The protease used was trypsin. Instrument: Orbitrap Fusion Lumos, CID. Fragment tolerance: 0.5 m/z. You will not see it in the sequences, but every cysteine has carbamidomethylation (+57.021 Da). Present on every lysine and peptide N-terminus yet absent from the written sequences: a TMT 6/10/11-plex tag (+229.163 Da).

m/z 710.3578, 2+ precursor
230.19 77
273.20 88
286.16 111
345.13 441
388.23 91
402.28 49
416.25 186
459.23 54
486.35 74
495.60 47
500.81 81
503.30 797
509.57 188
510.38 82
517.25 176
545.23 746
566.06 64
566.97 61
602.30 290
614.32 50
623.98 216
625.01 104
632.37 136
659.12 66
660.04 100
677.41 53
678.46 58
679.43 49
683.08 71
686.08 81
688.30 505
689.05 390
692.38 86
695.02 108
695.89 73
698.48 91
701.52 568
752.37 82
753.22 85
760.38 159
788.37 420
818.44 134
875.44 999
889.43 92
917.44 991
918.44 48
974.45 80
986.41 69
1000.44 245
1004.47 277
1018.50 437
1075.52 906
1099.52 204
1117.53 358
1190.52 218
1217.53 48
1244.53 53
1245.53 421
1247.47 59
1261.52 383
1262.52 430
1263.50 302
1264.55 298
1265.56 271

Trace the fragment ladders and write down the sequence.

Taking the precursor at m/z 710.3578 with its charge of 2+, we get a neutral mass of 1418.701 Da.

Reading from the C-terminal end, the y series starts at water plus a proton (19.018):
y(n) 402.28: +383.26 = residues not identified by this step
y(n) 503.30: +101.02 = T
y(n) 632.37: +129.07 = E
y(n) 818.44: +186.07 = W
y(n) 875.44: +57.00 = G
y(n) 1004.47: +129.03 = E
y(n) 1075.52: +71.05 = A
What remains between the final y ion and the whole peptide (MH+)? 344.19 = D with the terminal +229.16

b series, read from the N-terminus, beginning at a proton (1.007):
b1 345.13: +344.12 = D with the terminal +229.16
b2 416.25: +71.12 = A
b3 545.23: +128.98 = E
b4 602.30: +57.07 = G
b5 788.37: +186.07 = W
b6 917.44: +129.07 = E
b7 1018.50: +101.06 = T
b8 1117.53: +99.03 = V
b9 1245.53: +128.00 = Q
MH+ - H2O - last b ion: 156.17 = R

matched_peptide = DAEGWETVQR; calculated_mass = 1418.699 Da.

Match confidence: confident, 99%
What each peak is: 402.28: y3; 503.30: y4; 632.37: y5; 818.44: y6; 875.44: y7; 1004.47: y8; 1075.52: y9; 345.13: b1; 416.25: b2; 545.23: b3; 602.30: b4; 788.37: b5; 917.44: b6; 1018.50: b7; 1117.53: b8; 1245.53: b9; 286.16: y2-NH3; 486.35: y4-NH3; 614.32: y5-H2O; 986.41: y8-H2O; 1000.44: b7-H2O; 1099.52: b8-H2O; 388.23: a2; 517.25: a3; 760.38: a5; 889.43: a6; 1217.53: a9; 701.52: p-H2O++; 918.44: b6 isotope